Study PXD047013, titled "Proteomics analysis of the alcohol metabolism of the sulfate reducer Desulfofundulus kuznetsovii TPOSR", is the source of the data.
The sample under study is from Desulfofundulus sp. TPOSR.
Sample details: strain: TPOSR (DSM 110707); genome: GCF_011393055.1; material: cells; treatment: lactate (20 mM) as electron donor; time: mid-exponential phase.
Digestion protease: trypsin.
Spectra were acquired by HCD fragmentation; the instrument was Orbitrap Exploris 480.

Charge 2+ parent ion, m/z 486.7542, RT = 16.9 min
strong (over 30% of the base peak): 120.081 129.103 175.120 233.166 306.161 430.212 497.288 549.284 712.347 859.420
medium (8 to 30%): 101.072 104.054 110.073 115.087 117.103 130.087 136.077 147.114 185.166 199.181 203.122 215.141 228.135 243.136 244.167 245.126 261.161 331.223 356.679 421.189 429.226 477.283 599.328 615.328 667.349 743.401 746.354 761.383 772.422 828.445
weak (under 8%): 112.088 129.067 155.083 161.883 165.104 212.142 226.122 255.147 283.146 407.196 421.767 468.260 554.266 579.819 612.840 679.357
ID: IFYKDMR
Posterior probability: 99%
Chemical formula: C45H69N11O11S; Monoisotopic mass: 971.4899 Da; Explained intensity: 54%; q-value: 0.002; Measured neutral mass: 971.494 Da; Specificity: one end was not made by the enzyme; Residues the ladder does not order: none
Assigned peaks:
ion	m/z
imm. M	104.054
imm. R-NH3	112.088
imm. F	120.081
imm. Y	136.077
y1	175.120
a2	233.166
b2	261.161
y2	306.161
y5++	356.679
int(YKD)	407.196
y3	421.189
y6++	430.212
y4	549.284
int(FYKD)	554.266
b5	667.349
y5	712.347
y6	859.420